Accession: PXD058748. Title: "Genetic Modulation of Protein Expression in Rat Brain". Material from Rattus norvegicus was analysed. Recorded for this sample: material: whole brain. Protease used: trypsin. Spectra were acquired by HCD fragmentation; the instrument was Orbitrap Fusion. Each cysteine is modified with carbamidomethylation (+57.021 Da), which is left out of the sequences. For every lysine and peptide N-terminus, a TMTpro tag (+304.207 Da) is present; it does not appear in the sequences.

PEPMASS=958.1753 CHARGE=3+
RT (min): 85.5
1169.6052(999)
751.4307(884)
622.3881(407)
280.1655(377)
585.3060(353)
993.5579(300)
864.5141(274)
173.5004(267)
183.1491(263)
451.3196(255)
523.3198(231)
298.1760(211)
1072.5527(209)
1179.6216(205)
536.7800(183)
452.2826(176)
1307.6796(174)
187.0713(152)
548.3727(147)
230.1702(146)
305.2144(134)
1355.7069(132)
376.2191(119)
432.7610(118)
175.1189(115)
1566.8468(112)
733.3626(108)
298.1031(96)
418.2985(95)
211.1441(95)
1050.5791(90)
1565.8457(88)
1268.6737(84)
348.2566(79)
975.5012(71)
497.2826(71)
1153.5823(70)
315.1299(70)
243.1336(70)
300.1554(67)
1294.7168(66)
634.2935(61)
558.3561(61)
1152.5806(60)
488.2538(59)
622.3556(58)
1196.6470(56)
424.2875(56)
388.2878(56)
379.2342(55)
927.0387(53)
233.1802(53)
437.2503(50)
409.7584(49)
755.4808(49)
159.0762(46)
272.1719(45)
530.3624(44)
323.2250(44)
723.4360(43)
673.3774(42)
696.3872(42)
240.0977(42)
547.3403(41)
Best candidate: FAVELEGEQPISVPPSTNHVVYR (prob. 99%)
Mods: only the fixed ones; Chemical formula: C124[13C]7H203N31[15N]2O39; Calculated monoisotopic mass: 2871.5091 Da; Mass error: -1.8 ppm; Matched intensity: 75%; Cleavages seen: 17 of 22; Observed mass: 2871.504 Da; Order not shown by the fragments: P10-I11, S16-N18, H19-V20, V21-Y22
Interpreted peaks: 1169.61 (y10); 751.43 (b4); 622.39 (b3); 280.17 (internal PIS-H2O); 585.31 (y10²⁺); 993.56 (b6); 864.51 (b5); 183.15 (internal PI-CO); 523.32 (b2); 298.18 (internal PIS); 1072.55 (y9); 1179.62 (b8); 536.78 (y9²⁺); 452.28 (b1); 1307.68 (b9); 187.07 (internal EG); 305.21 (tag ion); 1355.71 (y12); 175.12 (y1); 1566.85 (y14 iso1); 211.14 (internal PI); 1050.58 (b7); 1565.85 (y14); 1268.67 (y11); 975.50 (y8); 1153.58 (y10-NH3 iso1); 315.13 (internal GEQ); 243.13 (internal EL); 300.16 (internal AVE); 634.29 (internal PPSTNH); 1152.58 (y10-NH3); 488.25 (y8²⁺); 424.29 (a1); 437.25 (y3); 159.08 (internal EG-CO); 723.44 (a4); 673.38 (y5)